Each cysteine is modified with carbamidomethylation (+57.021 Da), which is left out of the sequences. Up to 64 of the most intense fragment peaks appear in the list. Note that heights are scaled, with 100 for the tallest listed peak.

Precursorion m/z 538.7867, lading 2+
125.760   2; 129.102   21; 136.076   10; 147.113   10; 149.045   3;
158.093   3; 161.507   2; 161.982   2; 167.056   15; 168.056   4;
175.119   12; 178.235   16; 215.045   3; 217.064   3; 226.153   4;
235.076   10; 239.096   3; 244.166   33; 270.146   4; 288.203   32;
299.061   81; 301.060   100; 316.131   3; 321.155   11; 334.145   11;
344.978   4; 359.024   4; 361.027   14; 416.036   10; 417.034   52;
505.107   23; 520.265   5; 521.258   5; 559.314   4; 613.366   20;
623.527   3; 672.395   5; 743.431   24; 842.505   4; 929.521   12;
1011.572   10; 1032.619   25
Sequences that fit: {"M[Oxidation]SVALESVPK": "99%"}
Mods: oxidation on M1 | Formula: C46H81N11O16S | Precursor mass error: +0.5 ppm | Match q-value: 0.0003 | Source protein: Sex-regulated protein janus-A (LOC113496671, A0A7E5VUE7) | Position in protein: 30-39 | Stretches of unproven order: E6-V8
Fragment annotation: 129.102 y1-H2O, 147.113 y1, 217.064 b2-H2O, 235.076 b2, 244.166 y2, 270.146 b3-CH4SO, 316.131 b3-H2O, 334.145 b3, 559.314 y5, 672.395 y6, 743.431 y7, 842.505 y8, 929.521 y9

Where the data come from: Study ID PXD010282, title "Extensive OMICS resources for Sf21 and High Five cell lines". Species in the dataset: Spodoptera frugiperda and Trichoplusia ni. Digestion protease: trypsin. Fragments with a clear isotope pattern were recalculated as singly charged ions.